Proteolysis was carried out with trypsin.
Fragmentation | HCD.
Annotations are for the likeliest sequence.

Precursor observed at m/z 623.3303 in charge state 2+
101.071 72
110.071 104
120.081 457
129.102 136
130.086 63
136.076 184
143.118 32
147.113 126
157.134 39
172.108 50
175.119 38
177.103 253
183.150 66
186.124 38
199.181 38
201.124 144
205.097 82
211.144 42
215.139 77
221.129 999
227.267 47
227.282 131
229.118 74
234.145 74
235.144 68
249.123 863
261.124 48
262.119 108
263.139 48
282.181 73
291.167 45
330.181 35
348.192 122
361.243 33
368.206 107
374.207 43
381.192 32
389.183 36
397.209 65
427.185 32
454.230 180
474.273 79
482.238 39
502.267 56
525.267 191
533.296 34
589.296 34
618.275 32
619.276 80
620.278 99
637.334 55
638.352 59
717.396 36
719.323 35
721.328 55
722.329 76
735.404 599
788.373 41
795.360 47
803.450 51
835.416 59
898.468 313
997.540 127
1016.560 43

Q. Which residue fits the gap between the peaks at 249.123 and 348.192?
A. The spacing comes out at 99.069. That corresponds to valine (V), residue mass 99.068.

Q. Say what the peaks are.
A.
120.081	immonium F
129.102	y1-H2O
130.086	y1-NH3
136.076	immonium Y
147.113	y1
183.150	int PI-CO
211.144	int PI
221.129	a2
234.145	y2
249.123	b2
261.124	int YP
263.139	y5++
282.181	int PIA
330.181	b3-H2O
348.192	b3
368.206	y7++
374.207	int YPI
397.209	y3
454.230	y4
502.267	int PIAGY
525.267	y5
589.296	int PIAGYS
638.352	y6
717.396	y7-H2O
735.404	y7
898.468	y8
997.540	y9

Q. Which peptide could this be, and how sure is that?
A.
1) TFVYPIAGYSK (confidence 0.99)